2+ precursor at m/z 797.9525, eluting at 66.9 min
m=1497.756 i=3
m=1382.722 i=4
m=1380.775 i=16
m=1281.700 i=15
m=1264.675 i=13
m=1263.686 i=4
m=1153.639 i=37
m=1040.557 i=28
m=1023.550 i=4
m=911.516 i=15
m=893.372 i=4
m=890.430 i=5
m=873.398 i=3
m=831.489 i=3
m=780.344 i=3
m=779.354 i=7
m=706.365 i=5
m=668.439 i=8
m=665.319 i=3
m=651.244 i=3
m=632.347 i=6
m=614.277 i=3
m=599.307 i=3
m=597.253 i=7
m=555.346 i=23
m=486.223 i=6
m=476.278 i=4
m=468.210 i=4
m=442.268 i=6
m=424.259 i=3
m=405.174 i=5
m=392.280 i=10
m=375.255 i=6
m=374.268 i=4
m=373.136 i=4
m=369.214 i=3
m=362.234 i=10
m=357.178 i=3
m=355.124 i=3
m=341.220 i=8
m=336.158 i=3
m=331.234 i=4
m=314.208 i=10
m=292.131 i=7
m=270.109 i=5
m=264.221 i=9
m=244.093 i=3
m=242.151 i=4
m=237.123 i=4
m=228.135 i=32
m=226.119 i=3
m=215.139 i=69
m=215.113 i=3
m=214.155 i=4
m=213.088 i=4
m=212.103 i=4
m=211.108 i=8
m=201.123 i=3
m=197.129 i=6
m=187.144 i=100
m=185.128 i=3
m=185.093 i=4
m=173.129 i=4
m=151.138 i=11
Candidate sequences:
  TIVQLENEIYQIK(+4) | very high
Theoretical neutral mass: 1593.8916 Da | Share of listed intensity explained: 78% | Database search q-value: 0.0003 | Protein: Pre-mRNA-splicing factor SPF27 (BCAS2, O75934) | Protein's organism: Homo sapiens | Residues the ladder does not order: T1-I2, N7-E8
Fragment ions:
- 151.138: y1
- 187.144: a2
- 197.129: b2-H2O
- 214.155: internal QL-CO
- 215.139: b2
- 228.135: internal VQ
- 242.151: internal QL
- 244.093: internal EN
- 264.221: y2
- 292.131: internal YQ
- 314.208: b3
- 341.220: internal IVQ
- 355.124: internal ENE-H2O
- 357.178: internal LEN
- 373.136: internal ENE
- 374.268: y3-H2O
- 375.255: y3-NH3
- 392.280: y3
- 424.259: b4-H2O
- 442.268: b4
- 486.223: internal LENE
- 555.346: b5
- 632.347: y10-H2O²⁺
- 668.439: y5
- 911.516: y7
- 1023.550: b9-NH3
- 1040.557: b9
- 1153.639: y9
- 1263.686: y10-H2O
- 1264.675: y10-NH3
- 1281.700: y10
- 1380.775: y11

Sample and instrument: In terms of species, the sample is from Homo sapiens. The sample: strain: HAP1; material: cells; dose: 5 µM; time: 4 hours; extract: diGly (ubiquitin remnant) peptide enrichment. The sample was digested using trypsin. Instrument and fragmentation method: Q Exactive Plus, HCD.